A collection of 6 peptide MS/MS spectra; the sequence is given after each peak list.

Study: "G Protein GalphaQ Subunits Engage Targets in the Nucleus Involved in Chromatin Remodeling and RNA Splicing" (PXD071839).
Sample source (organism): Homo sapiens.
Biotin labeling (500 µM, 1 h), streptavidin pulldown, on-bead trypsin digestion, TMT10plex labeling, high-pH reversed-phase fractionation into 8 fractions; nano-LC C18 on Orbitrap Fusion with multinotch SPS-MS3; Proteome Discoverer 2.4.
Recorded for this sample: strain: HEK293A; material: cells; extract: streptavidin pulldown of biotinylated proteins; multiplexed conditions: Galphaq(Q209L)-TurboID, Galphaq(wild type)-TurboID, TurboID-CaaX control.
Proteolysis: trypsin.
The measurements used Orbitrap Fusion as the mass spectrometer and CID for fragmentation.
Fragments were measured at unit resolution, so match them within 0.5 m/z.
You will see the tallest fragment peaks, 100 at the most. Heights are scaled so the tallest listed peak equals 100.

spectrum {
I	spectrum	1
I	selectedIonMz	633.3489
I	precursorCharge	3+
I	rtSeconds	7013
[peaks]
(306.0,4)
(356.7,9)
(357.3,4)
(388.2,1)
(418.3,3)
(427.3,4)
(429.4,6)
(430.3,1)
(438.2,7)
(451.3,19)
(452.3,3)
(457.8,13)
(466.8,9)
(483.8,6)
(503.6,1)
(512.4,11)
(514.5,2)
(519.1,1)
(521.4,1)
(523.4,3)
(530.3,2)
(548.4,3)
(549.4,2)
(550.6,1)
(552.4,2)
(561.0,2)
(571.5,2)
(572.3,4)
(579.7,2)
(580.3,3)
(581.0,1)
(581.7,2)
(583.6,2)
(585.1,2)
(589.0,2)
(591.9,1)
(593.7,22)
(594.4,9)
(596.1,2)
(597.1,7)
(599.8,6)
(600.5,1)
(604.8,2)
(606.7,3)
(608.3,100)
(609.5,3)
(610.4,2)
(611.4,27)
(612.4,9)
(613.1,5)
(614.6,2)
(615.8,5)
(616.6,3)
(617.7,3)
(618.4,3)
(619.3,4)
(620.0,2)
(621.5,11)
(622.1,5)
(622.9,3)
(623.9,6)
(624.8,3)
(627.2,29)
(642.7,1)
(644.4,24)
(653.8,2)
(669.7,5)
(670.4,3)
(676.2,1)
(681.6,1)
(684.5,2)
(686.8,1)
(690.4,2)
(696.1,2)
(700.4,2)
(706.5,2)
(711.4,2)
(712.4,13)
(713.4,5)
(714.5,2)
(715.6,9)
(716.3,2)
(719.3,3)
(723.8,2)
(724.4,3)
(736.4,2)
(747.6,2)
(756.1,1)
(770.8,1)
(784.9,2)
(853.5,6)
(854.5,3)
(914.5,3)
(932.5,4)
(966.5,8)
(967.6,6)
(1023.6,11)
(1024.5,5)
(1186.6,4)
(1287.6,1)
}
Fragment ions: y(2) 611.4 | b(9)^2+ 644.4 | b(8)^2+ 593.7 | y(1) 451.3 | y(5)-18^2+ 457.8 | y(3) 712.4 | b(7)^2+ 512.4 | b(7) 1023.6 | b(10)-18^2+ 715.6 | y(3)^2+ 356.7 | y(2) isotope 612.4 | y(5)^2+ 466.8 | b(6) 966.5 | y(4)^2+ 438.2 | b(5) 853.5 | b(6) isotope 967.6 | b(6)^2+ 483.8 | b(7) isotope 1024.5 | y(3) isotope 713.4 | b(5)^2+ 427.3 | y(5) 932.5 | b(8) 1186.6 | y(6)^2+ 523.4 | a(3) 548.4 | b(5) isotope 854.5 | b(1) 418.3 | y(5)-18 914.5 | b(10)^2+ 724.4 | y(1) isotope 452.3
Best candidate: (tmtpro)-ITGNYLGYTC(cam)K(tmtpro) (99%)
PTMs: a TMTpro tag on the N-terminus, carbamidomethylation on C10 and a TMTpro tag on K11 | Formula: C73[13C]14H138N16[15N]4O24S | Mass error: -0.8 ppm | Residues the ladder does not order: T2-Y5

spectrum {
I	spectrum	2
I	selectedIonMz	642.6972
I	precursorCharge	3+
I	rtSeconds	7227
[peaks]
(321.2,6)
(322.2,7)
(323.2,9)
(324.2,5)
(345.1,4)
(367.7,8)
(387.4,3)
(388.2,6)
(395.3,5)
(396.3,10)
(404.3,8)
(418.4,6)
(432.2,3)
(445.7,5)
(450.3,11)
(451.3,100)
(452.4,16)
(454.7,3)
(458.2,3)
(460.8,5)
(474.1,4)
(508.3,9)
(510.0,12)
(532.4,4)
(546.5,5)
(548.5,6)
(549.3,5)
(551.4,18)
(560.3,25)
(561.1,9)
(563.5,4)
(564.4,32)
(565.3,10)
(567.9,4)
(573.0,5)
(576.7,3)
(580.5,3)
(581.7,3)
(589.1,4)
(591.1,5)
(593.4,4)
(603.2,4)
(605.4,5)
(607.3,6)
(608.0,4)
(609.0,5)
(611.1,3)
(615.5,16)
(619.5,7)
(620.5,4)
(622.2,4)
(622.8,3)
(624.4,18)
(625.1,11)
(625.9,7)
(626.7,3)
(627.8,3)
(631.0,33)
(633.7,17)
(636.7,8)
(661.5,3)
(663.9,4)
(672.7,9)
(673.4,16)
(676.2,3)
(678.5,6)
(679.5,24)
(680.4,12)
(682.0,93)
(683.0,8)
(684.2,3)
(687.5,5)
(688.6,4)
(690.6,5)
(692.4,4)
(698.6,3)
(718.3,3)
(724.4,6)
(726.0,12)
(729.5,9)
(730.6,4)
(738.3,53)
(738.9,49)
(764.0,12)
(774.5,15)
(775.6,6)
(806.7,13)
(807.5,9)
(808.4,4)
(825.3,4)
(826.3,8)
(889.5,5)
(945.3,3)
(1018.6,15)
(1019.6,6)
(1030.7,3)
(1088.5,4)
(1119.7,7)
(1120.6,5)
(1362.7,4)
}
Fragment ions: y(1) 451.3 | b(9)^2+ 682.0 | b(10)^2+ 738.3 | y(2) 564.4 | b(7)^2+ 560.3 | y(3) 679.5 | b(8)^2+ 624.4 | b(7)-18^2+ 551.4 | y(1) isotope 452.4 | b(8)-18^2+ 615.5 | b(6) 1018.6 | b(4) 774.5 | y(3) isotope 680.4 | b(6)^2+ 510.0 | y(2) isotope 565.3 | y(4) 807.5 | b(10)-18^2+ 729.5 | b(3)^2+ 323.2 | y(4)^2+ 404.3 | p-18^3+ 636.7 | b(7) 1119.7 | b(6) isotope 1019.6 | b(1) 418.4 | b(4) isotope 775.6 | b(5) 889.5 | b(7) isotope 1120.6 | b(2) 532.4 | b(9) 1362.7 | y(4) isotope 808.4 | y(3)-18 661.5
Best candidate: (tmtpro)-INLEDETQDLK(tmtpro) (99%)
PTMs: a TMTpro tag on the N-terminus and a TMTpro tag on K11 | Formula: C71[13C]14H142N16[15N]4O29 | Mass error: +4.9 ppm | Residues the ladder does not order: none

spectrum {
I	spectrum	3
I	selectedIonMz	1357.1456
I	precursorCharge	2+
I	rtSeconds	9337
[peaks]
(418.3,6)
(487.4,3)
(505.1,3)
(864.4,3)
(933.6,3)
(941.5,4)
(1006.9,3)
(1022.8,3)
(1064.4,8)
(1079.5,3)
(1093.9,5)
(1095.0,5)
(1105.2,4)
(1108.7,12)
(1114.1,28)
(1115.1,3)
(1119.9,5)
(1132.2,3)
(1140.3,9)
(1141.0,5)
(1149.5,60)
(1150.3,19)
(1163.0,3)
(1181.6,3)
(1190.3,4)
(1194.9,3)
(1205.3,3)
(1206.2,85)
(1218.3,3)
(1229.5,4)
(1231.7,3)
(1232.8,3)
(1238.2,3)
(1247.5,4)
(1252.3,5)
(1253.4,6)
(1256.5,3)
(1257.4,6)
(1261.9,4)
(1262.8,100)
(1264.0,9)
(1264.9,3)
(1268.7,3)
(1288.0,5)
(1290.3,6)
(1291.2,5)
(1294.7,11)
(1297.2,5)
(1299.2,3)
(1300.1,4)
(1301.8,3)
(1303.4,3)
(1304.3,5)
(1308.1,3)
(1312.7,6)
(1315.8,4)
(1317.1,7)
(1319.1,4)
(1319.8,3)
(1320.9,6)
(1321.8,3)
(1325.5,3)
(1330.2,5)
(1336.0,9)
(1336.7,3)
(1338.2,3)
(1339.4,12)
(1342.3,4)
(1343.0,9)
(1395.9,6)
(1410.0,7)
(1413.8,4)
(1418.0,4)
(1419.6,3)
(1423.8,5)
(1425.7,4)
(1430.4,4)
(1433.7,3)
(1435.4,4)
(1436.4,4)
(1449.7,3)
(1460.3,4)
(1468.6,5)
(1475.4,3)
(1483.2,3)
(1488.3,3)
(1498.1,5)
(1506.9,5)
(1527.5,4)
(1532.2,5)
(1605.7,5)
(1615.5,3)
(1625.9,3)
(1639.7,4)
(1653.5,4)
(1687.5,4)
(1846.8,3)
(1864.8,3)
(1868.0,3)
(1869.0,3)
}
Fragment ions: b(7) 1108.7 | b(9) 1294.7 | a(10) 1395.9 | b(1) 418.3 | b(10) 1423.8 | y(15) 1605.7 | b(5) 864.4 | y(13) 1419.6
Best candidate: (tmtpro)-LSPDFMIGEEDDDLMDVALIGN (90%)
PTMs: a TMTpro tag on the N-terminus | Formula: C111[13C]7H186N24[15N]2O42S2 | Mass error: -2.5 ppm | Residues the ladder does not order: S2-F5, M6-I7, G8-E9, D11-N22

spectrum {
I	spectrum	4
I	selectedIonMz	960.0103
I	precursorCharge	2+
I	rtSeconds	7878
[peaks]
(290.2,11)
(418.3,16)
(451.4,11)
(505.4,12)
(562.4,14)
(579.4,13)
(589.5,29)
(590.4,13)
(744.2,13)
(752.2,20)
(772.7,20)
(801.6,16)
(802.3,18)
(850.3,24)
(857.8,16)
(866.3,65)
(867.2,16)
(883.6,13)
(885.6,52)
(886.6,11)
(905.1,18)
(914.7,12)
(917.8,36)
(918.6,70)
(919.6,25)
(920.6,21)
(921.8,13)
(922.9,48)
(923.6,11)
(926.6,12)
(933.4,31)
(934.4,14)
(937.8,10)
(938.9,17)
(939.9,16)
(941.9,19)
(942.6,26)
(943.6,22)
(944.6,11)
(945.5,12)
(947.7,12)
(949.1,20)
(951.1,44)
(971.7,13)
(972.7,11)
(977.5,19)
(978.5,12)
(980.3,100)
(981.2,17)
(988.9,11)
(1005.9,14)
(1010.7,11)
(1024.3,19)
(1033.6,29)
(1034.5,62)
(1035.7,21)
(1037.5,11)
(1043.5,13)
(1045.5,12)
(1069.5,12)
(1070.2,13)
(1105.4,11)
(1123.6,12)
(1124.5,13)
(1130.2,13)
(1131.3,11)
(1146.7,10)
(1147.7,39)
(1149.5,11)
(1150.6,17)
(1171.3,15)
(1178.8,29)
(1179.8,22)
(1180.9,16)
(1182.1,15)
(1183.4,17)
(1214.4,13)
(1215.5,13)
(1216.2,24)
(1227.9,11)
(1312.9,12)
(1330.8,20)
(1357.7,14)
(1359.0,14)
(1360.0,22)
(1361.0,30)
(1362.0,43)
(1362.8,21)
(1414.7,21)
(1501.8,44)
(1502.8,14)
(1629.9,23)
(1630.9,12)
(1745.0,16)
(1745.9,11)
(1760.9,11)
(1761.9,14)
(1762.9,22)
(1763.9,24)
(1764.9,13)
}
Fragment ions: y(10) 1034.5 | b(6) 885.6 | y(15) 1501.8 | p-18^2+ 951.1 | y(11) 1147.7 | b(7) 942.6 | b(14) 1629.9 | y(14) 1414.7 | b(11) 1330.8 | y(9) 977.5 | b(1) 418.3 | b(15) 1745.0 | b(3) 562.4 | y(15) isotope 1502.8 | y(13) 1357.7 | a(7) 914.7 | b(14) isotope 1630.9 | b(2) 505.4 | b(11)-18 1312.9 | y(9) isotope 978.5 | b(15) isotope 1745.9 | b(6) isotope 886.6 | y(2) 290.2
Best candidate: (tmtpro)-LSGPILGPGSFPSDDR (99%)
PTMs: a TMTpro tag on the N-terminus | Formula: C79[13C]7H136N20[15N]2O27 | Mass error: -3.1 ppm | Residues the ladder does not order: P4-I5, P8-F11, P12-D14

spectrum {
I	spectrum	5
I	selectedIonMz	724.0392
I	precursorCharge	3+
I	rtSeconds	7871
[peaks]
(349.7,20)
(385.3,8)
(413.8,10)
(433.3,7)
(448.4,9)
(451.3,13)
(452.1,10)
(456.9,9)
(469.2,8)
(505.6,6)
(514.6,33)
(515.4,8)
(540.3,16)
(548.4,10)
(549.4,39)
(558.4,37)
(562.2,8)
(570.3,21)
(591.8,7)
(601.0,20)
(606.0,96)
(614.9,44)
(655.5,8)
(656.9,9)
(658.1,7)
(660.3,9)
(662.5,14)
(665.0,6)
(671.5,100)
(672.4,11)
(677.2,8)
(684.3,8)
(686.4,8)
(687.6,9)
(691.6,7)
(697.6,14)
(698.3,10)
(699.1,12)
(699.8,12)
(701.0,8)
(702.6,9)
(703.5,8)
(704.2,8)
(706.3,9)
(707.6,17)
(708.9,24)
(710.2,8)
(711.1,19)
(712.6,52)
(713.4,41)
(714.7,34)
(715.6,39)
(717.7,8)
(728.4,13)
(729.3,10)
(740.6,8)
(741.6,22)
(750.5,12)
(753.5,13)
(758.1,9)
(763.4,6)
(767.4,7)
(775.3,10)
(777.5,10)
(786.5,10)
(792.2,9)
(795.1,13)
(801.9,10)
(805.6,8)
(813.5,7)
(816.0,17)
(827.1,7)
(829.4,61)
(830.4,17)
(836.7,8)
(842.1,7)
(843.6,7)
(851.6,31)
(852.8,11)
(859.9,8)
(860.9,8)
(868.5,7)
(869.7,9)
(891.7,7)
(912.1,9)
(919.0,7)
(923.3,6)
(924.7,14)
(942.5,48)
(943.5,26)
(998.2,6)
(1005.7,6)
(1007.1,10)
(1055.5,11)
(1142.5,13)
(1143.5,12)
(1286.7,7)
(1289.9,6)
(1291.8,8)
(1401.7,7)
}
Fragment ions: b(10)^2+ 671.5 | b(9)-18^2+ 606.0 | y(7) 829.4 | y(8) 942.5 | b(9)^2+ 614.9 | b(8)-18^2+ 549.4 | b(8)^2+ 558.4 | b(7)^2+ 514.6 | b(14)^2+ 851.6 | y(8) isotope 943.5 | b(2) 570.3 | b(3)^2+ 349.7 | y(7) isotope 830.4 | b(13)^2+ 816.0 | y(4) 540.3 | b(10)-18^2+ 662.5 | y(6) 728.4 | y(3)-18 451.3 | b(12)^2+ 750.5 | y(9) 1055.5 | b(5)^2+ 413.8 | y(16)^2+ 869.7 | b(4)^2+ 385.3 | y(3) 469.2 | y(13) 1401.7 | b(1) 433.3
Best candidate: (tmtpro)-QHQAGSDSLLTGMAFFR (99%)
PTMs: a TMTpro tag on the N-terminus | Formula: C89[13C]7H149N25[15N]2O28S | Mass error: -0.2 ppm | Residues the ladder does not order: S6-D7, F15-R17

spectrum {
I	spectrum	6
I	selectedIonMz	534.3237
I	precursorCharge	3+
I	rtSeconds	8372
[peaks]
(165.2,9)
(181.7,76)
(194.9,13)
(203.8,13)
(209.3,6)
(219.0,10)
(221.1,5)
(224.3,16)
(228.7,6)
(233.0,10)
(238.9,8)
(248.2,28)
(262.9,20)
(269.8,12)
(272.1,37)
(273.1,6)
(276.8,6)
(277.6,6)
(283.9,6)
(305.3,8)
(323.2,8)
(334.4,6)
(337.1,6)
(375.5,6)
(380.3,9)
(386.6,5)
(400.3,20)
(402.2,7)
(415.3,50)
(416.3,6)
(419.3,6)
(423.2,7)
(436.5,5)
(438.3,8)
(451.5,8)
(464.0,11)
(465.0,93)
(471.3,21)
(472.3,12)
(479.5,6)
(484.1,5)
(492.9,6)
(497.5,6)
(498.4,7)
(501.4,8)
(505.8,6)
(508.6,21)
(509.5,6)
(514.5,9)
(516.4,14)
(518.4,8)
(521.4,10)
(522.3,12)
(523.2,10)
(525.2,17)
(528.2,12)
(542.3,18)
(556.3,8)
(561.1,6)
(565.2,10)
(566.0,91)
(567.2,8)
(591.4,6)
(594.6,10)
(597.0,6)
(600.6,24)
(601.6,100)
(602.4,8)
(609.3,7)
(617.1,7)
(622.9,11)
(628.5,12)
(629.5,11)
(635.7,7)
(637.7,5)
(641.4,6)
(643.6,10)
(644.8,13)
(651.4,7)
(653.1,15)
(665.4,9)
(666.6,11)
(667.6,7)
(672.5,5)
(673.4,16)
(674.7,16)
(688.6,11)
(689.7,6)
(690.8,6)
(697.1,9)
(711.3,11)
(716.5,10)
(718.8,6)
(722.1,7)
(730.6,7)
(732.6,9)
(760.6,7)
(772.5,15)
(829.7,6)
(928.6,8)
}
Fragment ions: b(9)^2+ 601.6 | b(6)^2+ 465.0 | b(8)^2+ 566.0 | b(5)^2+ 415.3 | y(2) 272.1 | y(4) 471.3 | y(3) 400.3 | y(5) 542.3 | y(6) 673.4 | y(7) 772.5 | b(7)-18^2+ 521.4 | b(10)^2+ 665.4 | a(2) 518.4 | b(6) 928.6 | b(4) 730.6 | y(9)^2+ 492.9 | b(5) 829.7
Best candidate: (tmtpro)-LQALVVMAAQPR (90%)
PTMs: a TMTpro tag on the N-terminus | Formula: C65[13C]7H126N18[15N]2O18S | Mass error: +2.3 ppm | Residues the ladder does not order: L1-A3, P11-R12